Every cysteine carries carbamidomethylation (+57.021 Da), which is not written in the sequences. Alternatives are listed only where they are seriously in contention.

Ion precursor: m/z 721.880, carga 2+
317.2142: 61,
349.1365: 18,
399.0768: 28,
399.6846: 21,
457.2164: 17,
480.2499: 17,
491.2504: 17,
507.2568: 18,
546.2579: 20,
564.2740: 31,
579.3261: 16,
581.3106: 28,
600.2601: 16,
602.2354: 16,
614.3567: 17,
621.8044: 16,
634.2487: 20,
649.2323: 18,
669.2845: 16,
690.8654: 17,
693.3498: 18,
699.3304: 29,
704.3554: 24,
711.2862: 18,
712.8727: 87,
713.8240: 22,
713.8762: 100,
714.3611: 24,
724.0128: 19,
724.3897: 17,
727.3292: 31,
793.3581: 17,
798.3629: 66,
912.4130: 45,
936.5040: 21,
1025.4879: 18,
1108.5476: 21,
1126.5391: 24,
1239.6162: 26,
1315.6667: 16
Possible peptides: {"KGTGYGYANITIGK": 0.99}
Formula: C65H103N17O20 | Intensity explained: 46% | Bonds covered: 8 of 13 | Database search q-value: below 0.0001 | Order not fixed by the main ion series: K1-Y5, G13-K14
Annotation: y3 (317.21) | b8^2 (399.68) | b5 (507.26) | b6-H2O (546.26) | b6 (564.27) | p-H2O^2 (712.87) | b7 (727.33) | b8 (798.36) | b9 (912.41) | y9 (936.50) | b10 (1025.49) | b11-H2O (1108.55) | b11 (1126.54) | b12 (1239.62)

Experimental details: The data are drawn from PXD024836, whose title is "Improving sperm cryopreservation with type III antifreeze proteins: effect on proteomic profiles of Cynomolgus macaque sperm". Sample conditions: organism: Macaca fascicularis; material: sperm. Digested with trypsin. Measurements were performed with timsTOF Pro as the instrument.